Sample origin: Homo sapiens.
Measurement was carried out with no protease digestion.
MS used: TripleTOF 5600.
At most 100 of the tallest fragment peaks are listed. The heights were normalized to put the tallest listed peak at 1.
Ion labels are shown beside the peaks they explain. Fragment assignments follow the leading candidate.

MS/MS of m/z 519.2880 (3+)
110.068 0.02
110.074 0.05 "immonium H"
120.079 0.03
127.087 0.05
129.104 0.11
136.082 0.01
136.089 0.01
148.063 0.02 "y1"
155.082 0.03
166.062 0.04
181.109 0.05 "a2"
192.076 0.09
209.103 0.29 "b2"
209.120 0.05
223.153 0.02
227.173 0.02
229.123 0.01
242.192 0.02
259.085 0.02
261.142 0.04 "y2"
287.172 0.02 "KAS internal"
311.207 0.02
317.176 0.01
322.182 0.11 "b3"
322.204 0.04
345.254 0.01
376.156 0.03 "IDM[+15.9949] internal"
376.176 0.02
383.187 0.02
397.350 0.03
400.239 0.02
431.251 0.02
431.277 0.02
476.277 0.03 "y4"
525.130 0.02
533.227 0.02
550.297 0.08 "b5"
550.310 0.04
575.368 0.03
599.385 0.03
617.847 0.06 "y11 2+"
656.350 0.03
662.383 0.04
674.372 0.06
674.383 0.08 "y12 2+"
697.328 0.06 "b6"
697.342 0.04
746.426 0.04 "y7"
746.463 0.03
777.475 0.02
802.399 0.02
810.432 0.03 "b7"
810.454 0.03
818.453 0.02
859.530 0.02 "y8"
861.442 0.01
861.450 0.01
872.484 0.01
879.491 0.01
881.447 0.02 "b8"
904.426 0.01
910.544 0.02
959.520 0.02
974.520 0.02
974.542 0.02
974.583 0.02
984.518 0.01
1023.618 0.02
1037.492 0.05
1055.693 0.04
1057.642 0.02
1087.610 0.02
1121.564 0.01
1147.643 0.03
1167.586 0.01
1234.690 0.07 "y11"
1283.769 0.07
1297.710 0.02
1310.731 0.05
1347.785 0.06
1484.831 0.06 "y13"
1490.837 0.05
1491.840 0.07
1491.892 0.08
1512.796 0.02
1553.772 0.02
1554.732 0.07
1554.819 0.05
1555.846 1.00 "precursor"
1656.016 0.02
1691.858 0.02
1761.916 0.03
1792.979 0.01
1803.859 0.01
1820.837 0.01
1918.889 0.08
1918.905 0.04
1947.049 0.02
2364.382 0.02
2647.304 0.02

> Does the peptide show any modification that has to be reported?
Yes, it bears oxidation on M6.

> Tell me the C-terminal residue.
It is glutamate (E).

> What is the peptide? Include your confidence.
AHIIDM[+15.9949]LAKASKIE (confidence 0.99)

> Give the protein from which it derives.
CMP-N-acetylneuraminate-beta-galactosamide-alpha-2,3-sialyltransferase 2 (ST3GAL2, Q16842), residues 332 to 345.